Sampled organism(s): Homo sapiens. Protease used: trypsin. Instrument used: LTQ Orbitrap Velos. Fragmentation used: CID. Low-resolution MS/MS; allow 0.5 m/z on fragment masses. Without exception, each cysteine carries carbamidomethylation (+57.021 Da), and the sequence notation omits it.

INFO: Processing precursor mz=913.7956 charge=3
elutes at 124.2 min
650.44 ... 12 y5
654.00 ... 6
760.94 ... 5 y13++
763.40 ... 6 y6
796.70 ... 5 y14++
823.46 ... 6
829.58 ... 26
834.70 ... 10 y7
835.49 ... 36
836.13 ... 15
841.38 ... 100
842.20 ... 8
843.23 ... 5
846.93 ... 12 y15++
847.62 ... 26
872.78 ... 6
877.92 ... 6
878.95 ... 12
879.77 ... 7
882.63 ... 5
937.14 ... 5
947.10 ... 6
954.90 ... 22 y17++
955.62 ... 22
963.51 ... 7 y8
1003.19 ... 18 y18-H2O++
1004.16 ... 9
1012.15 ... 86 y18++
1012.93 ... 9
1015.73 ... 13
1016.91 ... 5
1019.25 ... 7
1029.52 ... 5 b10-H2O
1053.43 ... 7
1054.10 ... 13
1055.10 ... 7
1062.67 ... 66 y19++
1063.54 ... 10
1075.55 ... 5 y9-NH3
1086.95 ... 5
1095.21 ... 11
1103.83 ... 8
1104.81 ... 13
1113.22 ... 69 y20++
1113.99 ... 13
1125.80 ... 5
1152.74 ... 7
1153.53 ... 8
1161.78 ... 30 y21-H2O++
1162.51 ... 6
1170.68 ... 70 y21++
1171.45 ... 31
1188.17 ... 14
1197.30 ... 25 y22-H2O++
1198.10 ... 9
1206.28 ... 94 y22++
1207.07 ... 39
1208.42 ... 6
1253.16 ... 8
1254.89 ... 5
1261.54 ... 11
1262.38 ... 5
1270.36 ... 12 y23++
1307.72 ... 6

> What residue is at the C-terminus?
Arginine (R).

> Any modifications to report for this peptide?
Yes, record a heavy SILAC label on K23 and a heavy SILAC label on R25.

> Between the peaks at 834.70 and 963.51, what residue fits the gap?
Spacing 128.81 -> glutamate (E), residue mass 129.04.

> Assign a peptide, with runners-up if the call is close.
{"SLQADTTNTDTALTTLEEALAEK(+8)ER(+10)": "99%"}

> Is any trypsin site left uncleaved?
Missed cleavages: none.